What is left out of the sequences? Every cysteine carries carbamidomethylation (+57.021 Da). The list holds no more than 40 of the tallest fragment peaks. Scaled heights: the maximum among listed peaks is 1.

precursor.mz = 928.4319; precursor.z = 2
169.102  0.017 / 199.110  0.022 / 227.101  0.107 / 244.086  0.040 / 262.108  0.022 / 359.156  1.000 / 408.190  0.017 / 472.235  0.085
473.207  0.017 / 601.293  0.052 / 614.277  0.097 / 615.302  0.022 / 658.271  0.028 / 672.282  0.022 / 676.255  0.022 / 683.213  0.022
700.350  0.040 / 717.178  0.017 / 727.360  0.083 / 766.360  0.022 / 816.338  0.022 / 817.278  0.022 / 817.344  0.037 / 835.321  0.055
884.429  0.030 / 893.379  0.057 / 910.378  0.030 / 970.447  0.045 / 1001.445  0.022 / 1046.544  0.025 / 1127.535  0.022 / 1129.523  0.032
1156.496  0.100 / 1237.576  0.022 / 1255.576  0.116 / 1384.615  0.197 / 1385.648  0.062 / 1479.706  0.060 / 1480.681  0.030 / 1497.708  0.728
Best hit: DIQQEIQDGEVEIPEN 0.99
Modified residues: none
Calculated mass: 1854.8483 Da
Explained intensity: 81%
Source protein: Large ribosomal subunit protein uL11z (RPL12A, P50883)
Position in protein: 151-166
Stretches of unproven order: D1-E5, G9-E10, E15-N16
Fragment matches: 199.110 internal-PE-CO, 227.101 internal-PE, 262.108 y2, 359.156 y3, 472.235 y4, 601.293 y5, 614.277 b5, 700.350 y6, 727.360 b6, 970.447 b8, 1001.445 y9, 1156.496 b10, 1237.576 b11-H2O, 1255.576 b11, 1384.615 b12, 1479.706 b13-H2O, 1480.681 b13-NH3, 1497.708 b13

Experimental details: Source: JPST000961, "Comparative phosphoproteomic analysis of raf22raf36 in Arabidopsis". Species sampled: Arabidopsis thaliana. The protease used was trypsin. Note that the instrument was TripleTOF 5600.